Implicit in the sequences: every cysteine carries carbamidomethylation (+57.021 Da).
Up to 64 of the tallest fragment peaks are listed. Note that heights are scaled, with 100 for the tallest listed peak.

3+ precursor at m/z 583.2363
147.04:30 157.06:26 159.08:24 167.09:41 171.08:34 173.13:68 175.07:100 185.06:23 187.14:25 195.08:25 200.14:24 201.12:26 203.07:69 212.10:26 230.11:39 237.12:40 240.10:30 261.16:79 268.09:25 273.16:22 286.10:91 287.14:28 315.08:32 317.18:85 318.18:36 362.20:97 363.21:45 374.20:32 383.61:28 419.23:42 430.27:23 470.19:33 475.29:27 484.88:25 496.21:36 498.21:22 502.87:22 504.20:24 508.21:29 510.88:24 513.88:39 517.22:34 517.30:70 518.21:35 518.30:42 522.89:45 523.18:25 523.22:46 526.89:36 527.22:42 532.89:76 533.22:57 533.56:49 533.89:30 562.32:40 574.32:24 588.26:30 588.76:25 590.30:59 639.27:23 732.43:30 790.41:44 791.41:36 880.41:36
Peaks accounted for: y1 or a2 175.07, y4 517.30, b2 203.07, y1-H2O 157.06, b2-H2O 185.06, y2-NH3 273.16
Peptide candidates:
- SN[Deamidated]CKIDCAS[Phospho]NINDR: 50%
- S[Phospho]NCKIDCASN[Deamidated]INDR: 15%
- S[Phospho]N[Deamidated]CKIDCASNINDR: 10%
- S[Phospho]NCKIDCASNINDR selected as M+1: 10%
Measured neutral mass: 1746.687 Da

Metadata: The sample analysed here came from Plasmodium berghei anka. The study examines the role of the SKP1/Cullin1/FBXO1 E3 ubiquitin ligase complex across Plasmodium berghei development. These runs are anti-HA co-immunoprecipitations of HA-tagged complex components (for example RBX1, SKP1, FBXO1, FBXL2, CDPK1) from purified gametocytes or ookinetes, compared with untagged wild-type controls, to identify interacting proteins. Sample conditions: strain: ANKA; extract: anti-HA co-immunoprecipitation. The fragment scans are low resolution (about ±0.5 m/z).